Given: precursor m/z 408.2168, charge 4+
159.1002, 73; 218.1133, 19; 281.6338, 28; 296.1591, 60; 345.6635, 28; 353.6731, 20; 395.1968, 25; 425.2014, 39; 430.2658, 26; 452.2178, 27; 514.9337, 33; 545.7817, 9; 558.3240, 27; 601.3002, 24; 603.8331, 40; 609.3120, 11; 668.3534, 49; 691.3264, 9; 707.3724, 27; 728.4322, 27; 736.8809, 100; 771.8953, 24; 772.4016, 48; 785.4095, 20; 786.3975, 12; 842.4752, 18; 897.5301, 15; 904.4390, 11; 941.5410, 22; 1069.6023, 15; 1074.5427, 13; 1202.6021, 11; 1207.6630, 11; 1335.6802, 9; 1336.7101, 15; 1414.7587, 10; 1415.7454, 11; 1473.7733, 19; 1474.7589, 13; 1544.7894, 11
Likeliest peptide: AELVQGINVQHEHR
Assignment confidence: 0.99
Mods: none; Elemental formula: C69H112N24O22; Error: -0.1 ppm; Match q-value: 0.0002; Residues whose order the peaks leave open: L3-V4, G6-I7
Labelled peaks:
159.1002, 73 (z1); 218.1133, 19 (c2); 281.6338, 28 (z4^2); 296.1591, 60 (z2); 345.6635, 28 (z5^2); 353.6731, 20 (?); 395.1968, 25 (z6^2); 425.2014, 39 (z3); 430.2658, 26 (c4); 452.2178, 27 (z7^2); 514.9337, 33 (z13^3); 545.7817, 9 (?); 558.3240, 27 (c5); 601.3002, 24 (z10^2); 603.8331, 40 (c11^2); 609.3120, 11 (?); 668.3534, 49 (c12^2); 691.3264, 9 (z5+1); 707.3724, 27 (z12^2); 728.4322, 27 (c7); 736.8809, 100 (c13^2); 771.8953, 24 (z13^2); 772.4016, 48 (?); 785.4095, 20 (?); 786.3975, 12 (?); 842.4752, 18 (c8); 897.5301, 15 (?); 904.4390, 11 (z7+1); 941.5410, 22 (c9); 1069.6023, 15 (c10); 1074.5427, 13 (z9+1); 1202.6021, 11 (z10+1); 1207.6630, 11 (?); 1335.6802, 9 (?); 1336.7101, 15 (?); 1414.7587, 10 (z12+1); 1415.7454, 11 (?); 1473.7733, 19 (?); 1474.7589, 13 (?); 1544.7894, 11 (?)

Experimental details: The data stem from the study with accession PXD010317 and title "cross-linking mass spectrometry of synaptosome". The analysed material came from Mus musculus. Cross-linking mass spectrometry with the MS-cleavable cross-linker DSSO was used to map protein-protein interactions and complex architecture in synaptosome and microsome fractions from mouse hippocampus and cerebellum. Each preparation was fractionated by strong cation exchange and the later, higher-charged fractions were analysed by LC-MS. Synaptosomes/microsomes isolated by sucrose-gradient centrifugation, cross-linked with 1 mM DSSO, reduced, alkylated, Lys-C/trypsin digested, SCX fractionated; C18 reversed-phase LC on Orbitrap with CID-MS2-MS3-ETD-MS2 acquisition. Sample conditions: run type: fraction series; strain: C57BL/6; material: hippocampus; extract: synaptosome fraction; treatment: DSSO cross-linking; fraction: SCX fraction 19. Enzymatic digestion was performed using trypsin. Acquired on LTQ Orbitrap Elite with ETD.